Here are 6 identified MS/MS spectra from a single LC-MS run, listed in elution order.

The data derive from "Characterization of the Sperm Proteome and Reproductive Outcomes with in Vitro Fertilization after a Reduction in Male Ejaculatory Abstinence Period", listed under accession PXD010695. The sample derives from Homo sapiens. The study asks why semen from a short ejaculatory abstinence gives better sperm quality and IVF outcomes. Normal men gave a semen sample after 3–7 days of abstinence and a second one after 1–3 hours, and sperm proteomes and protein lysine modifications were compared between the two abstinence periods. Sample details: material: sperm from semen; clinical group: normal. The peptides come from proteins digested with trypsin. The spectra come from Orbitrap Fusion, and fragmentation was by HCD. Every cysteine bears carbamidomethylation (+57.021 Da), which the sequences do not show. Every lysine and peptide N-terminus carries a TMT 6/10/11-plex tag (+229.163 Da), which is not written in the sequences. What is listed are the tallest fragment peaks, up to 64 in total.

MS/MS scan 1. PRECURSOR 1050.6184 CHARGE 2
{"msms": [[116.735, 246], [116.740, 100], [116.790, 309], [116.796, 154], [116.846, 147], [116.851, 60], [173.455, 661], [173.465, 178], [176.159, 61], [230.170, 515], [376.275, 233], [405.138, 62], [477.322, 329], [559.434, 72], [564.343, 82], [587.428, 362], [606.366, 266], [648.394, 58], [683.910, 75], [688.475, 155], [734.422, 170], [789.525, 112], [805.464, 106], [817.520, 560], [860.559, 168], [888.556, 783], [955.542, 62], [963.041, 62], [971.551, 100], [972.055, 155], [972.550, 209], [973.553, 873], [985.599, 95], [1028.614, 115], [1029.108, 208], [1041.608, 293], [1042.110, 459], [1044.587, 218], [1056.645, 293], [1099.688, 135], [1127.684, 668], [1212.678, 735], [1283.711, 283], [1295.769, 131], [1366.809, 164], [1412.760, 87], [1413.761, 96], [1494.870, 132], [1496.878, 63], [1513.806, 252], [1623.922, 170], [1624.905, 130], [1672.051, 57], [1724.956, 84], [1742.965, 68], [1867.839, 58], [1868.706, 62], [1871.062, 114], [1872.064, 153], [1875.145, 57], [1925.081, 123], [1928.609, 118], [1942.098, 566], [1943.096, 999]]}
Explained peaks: y1 (376.28), y2 (477.32), y3 (606.37), y4 (734.42), y5 (805.46), y7 (973.55), y8 (1044.59), y10 (1212.68), y11 (1283.71), y12 (1412.76), y13 (1513.81), b1 (587.43), b2 (688.48), b3 (817.52), b4 (888.56), b5 (985.60), b6 (1056.65), b7 (1127.68), b7^2 (564.34), b9 (1295.77), b9^2 (648.39), b10 (1366.81), b10^2 (683.91), b11 (1494.87), b12 (1623.92), b13 (1724.96), y7-18 (955.54), a1 (559.43), a3 (789.53), a4 (860.56), a7 (1099.69), prec-18^2 (1041.61), prec-17^2 (1042.11), intact tag (230.17), y12+i (1413.76)
Call: KTEAPAAPAAQETK
ID confidence: 0.99
Modified residues: only the fixed ones
Cleavages seen: 12 of 13
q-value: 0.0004
Neutral mass: 2099.222 Da

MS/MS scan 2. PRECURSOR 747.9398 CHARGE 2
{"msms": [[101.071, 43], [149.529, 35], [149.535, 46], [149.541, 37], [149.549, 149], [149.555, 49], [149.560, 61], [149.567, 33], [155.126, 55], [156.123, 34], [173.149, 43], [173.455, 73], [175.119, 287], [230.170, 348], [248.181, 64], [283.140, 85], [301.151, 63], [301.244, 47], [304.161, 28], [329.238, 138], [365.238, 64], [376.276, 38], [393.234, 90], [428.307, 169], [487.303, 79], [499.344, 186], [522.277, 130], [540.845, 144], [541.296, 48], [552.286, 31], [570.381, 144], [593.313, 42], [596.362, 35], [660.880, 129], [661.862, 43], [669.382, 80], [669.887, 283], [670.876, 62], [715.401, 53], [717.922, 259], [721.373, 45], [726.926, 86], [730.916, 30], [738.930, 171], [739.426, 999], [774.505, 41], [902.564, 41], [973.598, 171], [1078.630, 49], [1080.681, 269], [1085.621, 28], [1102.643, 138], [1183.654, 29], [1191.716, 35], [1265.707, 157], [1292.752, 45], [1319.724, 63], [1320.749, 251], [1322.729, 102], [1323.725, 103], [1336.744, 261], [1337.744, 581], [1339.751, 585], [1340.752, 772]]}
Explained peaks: y1 (175.12), y2 (304.16), y4 (774.51), y5 (902.56), y6 (973.60), y6^2 (487.30), y7 (1102.64), b1 (393.23), b2 (522.28), b3 (593.31), b4 (721.37), b5 (1078.63), b6 (1191.72), b6^2 (596.36), b7 (1320.75), b7^2 (660.88), y7-17 (1085.62), a1 (365.24), prec-18^2 (738.93), prec-17^2 (739.43), Q immonium (101.07), intact tag (230.17)
Call: YEAQKLER
ID confidence: 0.99
Modified residues: only the fixed ones
Cleavages seen: 7 of 7
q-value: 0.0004
Neutral mass: 1493.865 Da

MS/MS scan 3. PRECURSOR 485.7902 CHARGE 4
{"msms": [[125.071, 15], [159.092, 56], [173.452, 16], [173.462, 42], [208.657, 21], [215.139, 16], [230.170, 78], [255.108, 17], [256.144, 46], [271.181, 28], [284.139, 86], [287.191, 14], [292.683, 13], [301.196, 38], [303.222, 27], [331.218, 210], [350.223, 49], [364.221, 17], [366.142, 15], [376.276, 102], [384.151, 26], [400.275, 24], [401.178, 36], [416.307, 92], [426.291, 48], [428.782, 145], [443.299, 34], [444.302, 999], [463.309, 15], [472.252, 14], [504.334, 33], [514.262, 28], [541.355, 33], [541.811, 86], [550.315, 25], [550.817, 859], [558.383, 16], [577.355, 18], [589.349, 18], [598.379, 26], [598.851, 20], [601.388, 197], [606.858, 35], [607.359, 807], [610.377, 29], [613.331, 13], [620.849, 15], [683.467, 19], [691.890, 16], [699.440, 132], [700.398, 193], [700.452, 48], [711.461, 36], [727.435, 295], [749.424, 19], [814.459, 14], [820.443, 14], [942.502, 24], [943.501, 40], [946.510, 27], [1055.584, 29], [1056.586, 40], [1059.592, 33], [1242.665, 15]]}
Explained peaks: y1 (376.28), y2 (504.33), y3 (601.39), y3^2 (301.20), y4 (700.45), y5^2 (428.78), y7^2 (550.82), y8^2 (607.36), y9^2 (700.40), b1 (331.22), b2 (444.30), b3 (541.36), b4 (727.44), b8^2 (620.85), y3-17^2 (292.68), y7-18^2 (541.81), y8-17^2 (598.85), y9-17^2 (691.89), b2-18 (426.29), a1 (303.22), a2 (416.31), a4 (699.44), int(PW-28) (256.14), int(PW) (284.14), int(EDR) (401.18), int(LEDR) (514.26), W immonium (159.09), intact tag (230.17)
Call: TIPWLEDRVPQK
ID confidence: 0.99
Modified residues: only the fixed ones
Cleavages seen: 10 of 11
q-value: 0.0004
Neutral mass: 1939.132 Da

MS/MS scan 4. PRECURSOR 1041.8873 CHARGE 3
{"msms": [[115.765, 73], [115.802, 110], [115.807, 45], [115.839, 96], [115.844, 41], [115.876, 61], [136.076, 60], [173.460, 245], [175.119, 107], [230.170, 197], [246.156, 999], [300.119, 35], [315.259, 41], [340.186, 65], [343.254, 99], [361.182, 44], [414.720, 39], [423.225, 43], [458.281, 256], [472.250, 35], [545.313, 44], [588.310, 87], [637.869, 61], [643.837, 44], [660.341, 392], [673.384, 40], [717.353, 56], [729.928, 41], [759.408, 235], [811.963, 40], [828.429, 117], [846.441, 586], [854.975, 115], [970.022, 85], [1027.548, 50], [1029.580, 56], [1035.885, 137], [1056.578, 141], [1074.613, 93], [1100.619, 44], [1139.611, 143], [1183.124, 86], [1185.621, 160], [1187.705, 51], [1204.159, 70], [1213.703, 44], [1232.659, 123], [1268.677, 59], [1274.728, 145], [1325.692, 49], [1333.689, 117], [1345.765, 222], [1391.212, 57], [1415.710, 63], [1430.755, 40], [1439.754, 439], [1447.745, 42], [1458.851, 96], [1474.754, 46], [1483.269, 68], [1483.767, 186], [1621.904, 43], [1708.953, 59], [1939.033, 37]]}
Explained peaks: y1 (175.12), y2 (246.16), y3 (361.18), y5 (588.31), y6 (717.35), y7 (1074.61), y8 (1187.71), y9 (1274.73), y9^2 (637.87), y10 (1345.77), y10^2 (673.38), y11 (1458.85), y11^2 (729.93), y12 (1621.90), y13 (1708.95), y13^2 (854.98), y15 (1939.03), y15^2 (970.02), y18^2 (1139.61), y19^2 (1183.12), y20^2 (1232.66), y22^2 (1333.69), y23^2 (1391.21), b1 (343.25), b2 (458.28), b3 (545.31), b4 (660.34), b5 (759.41), b6 (846.44), b8 (1056.58), b9 (1185.62), b11 (1415.71), b18^2 (1204.16), b19^2 (1268.68), b20^2 (1325.69), b22^2 (1439.75), b6-18 (828.43), b22-18^2 (1430.76), a1 (315.26), prec-18^3 (1035.89), int(PLE) (340.19), Y immonium (136.08), intact tag (230.17)
Call: LDSDVSPLETESYLASLKENIDAR
ID confidence: 0.99
Modified residues: only the fixed ones
Cleavages seen: 21 of 23
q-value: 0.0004
Neutral mass: 3122.640 Da

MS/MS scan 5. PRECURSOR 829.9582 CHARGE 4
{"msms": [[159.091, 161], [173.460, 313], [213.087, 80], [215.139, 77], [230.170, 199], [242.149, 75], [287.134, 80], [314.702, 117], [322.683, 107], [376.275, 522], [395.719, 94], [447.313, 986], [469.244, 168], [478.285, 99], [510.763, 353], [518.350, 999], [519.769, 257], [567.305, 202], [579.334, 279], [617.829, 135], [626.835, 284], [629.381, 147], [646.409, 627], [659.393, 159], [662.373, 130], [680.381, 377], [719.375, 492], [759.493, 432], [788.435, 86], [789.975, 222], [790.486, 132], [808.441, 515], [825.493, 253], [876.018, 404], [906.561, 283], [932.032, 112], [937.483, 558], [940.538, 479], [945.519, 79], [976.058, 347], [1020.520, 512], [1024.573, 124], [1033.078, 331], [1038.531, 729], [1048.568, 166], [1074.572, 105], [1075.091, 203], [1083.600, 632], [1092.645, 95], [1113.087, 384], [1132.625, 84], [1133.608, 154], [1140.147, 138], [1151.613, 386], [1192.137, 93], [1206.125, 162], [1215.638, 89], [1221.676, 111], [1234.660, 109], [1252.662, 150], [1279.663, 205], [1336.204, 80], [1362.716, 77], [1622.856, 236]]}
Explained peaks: y1 (376.28), y2 (447.31), y3 (518.35), y4 (646.41), y5 (759.49), y6 (906.56), y7 (1092.65), y8 (1221.68), y9^2 (789.98), y10^2 (825.49), y11^2 (876.02), y12^2 (940.54), y13^2 (976.06), y14^2 (1033.08), y15^2 (1083.60), y16^2 (1140.15), b2 (478.29), b3 (579.33), b4 (680.38), b5 (808.44), b6 (937.48), b7 (1038.53), b8 (1151.61), b9 (1252.66), b15^2 (1048.57), b16^2 (1113.09), b17^2 (1206.13), b18^2 (1279.66), b19^2 (1336.20), y4-17 (629.38), y12-17^2 (932.03), y14-17^2 (1024.57), y15-17^2 (1075.09), b4-18 (662.37), b7-18 (1020.52), b8-18 (1133.61), b9-18 (1234.66), int(TI) (215.14), int(LQ) (242.15), int(TNA) (287.13), int(ETAK) (659.39), W immonium (159.09), intact tag (230.17)
Call: TFTTQETITNAETAKEWFLQAAK
ID confidence: 0.99
Modified residues: only the fixed ones
Cleavages seen: 21 of 22
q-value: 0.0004
Neutral mass: 3315.804 Da

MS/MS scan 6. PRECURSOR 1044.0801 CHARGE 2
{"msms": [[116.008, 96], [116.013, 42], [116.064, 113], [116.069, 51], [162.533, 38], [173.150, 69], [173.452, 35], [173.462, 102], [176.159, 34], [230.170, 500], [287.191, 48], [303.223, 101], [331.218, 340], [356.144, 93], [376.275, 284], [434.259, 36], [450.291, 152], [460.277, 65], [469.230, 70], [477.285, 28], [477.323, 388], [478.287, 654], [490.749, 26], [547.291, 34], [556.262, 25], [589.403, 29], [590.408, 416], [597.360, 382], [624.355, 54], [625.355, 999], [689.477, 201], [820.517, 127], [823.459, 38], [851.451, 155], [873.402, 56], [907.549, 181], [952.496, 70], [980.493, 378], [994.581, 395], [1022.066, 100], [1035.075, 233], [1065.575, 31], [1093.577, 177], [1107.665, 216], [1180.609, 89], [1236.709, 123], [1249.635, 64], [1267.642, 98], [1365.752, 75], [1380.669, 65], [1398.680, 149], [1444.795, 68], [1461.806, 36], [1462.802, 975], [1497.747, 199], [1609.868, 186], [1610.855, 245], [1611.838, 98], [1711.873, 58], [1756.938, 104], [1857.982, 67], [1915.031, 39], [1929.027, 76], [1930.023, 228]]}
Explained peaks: y1 (376.28), y2 (477.32), y3 (590.41), y4 (689.48), y5 (820.52), y6 (907.55), y7 (994.58), y8 (1107.67), y9 (1236.71), y10 (1365.75), y11 (1462.80), y12 (1609.87), y13 (1756.94), b1 (331.22), b2 (478.29), b3 (625.36), b5 (851.45), b6 (980.49), b7 (1093.58), b8 (1180.61), b9 (1267.64), b10 (1398.68), b11 (1497.75), b13 (1711.87), y11-18 (1444.80), b2-18 (460.28), b9-18 (1249.64), b10-18 (1380.67), a1 (303.22), a2 (450.29), a3 (597.36), a5 (823.46), a6 (952.50), a7 (1065.58), prec-18^2 (1035.08), int(PEE) (356.14), int(PEEI) (469.23), int(PEEIS) (556.26), intact tag (230.17)
Call: TFFPEEISSMVLTK
ID confidence: 0.99
Modified residues: only the fixed ones
Cleavages seen: 13 of 13
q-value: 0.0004
Neutral mass: 2086.146 Da